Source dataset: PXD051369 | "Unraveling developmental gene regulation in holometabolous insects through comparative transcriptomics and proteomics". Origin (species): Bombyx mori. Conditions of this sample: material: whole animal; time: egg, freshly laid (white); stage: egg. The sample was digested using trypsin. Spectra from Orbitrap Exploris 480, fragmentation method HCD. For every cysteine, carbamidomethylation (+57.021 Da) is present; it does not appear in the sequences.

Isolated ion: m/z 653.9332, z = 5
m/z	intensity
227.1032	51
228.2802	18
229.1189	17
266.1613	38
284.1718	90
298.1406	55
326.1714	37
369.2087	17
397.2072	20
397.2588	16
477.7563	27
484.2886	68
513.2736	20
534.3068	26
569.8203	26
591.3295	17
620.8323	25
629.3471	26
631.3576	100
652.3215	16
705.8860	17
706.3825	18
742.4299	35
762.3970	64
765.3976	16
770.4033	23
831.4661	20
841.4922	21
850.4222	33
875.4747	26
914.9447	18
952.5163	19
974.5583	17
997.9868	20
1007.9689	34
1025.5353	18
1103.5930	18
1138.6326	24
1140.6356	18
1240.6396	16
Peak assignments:
int PE	227.1032
int EV	229.1189
y2-H2O	266.1613
y2	284.1718
b3	298.1406
int PEV	326.1714
b4	397.2072
y3	397.2588
y4	484.2886
b9^2	513.2736
b10^2	569.8203
y10^2	620.8323
y5	631.3576
y12^2	705.8860
y12^2 M+1	706.3825
int PEVLFR	742.4299
y6	762.3970
y13^2	770.4033
y14^2	850.4222
y7	875.4747
y15^2	914.9447
y8	974.5583
y17^2	1007.9689
b9	1025.5353
y9	1103.5930
b10	1138.6326
y10	1240.6396
Rank 1: APEVLFRPDLIGEECEGLHEVLMFSIHK
How sure: 99%
Modifications: only the fixed ones
Molecular formula: C147H229N37O43S2
Calculated monoisotopic mass: 3264.6311 Da
Error: -0.5 ppm
Bond coverage: 18 of 27
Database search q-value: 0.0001
Observed mass: 3264.630 Da
Order taken from the database: A1-E3, L5-D9, G12-E13, G17-L18, H27-K28